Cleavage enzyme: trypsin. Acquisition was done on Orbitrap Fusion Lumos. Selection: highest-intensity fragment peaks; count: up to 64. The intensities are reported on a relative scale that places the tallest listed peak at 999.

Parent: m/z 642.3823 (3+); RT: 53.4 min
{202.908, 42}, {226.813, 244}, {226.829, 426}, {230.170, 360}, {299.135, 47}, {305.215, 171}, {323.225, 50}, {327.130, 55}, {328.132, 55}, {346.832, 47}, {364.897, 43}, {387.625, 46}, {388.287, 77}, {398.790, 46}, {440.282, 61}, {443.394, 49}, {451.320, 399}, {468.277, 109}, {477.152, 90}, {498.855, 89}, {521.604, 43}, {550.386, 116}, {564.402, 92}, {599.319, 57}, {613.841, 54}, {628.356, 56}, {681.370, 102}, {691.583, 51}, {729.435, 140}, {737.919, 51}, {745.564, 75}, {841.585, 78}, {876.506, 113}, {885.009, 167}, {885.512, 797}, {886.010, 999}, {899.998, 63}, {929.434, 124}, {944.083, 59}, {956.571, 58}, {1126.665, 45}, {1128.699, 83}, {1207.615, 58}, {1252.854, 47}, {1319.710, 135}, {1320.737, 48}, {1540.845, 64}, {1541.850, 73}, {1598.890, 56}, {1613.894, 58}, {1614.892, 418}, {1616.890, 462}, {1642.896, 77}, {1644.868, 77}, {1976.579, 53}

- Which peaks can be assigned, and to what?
  y(1) +K(tmtpro): 451.320
y(2) +I: 564.402
y(3)²⁺ +K(tmtpro): 498.855
y(7)²⁺: 729.435
b(1) +(tmtpro)-Y: 468.277
b(2) +M: 599.319
b(5) +SQD: 929.434
b(6)²⁺ +K(tmtpro): 681.370
b(7)²⁺ +I: 737.919
a(1): 440.282
whole tag: 305.215

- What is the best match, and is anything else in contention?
  (tmtpro)-YMSQDK(tmtpro)IK(tmtpro) (98%)

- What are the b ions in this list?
  b1, b2, b5, b6 and b7.

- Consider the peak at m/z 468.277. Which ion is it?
  m/z 468.277 = b(1); the first residue (Y), charge 1+.

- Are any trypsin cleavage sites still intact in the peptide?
  The number of missed sites is 1: after K6.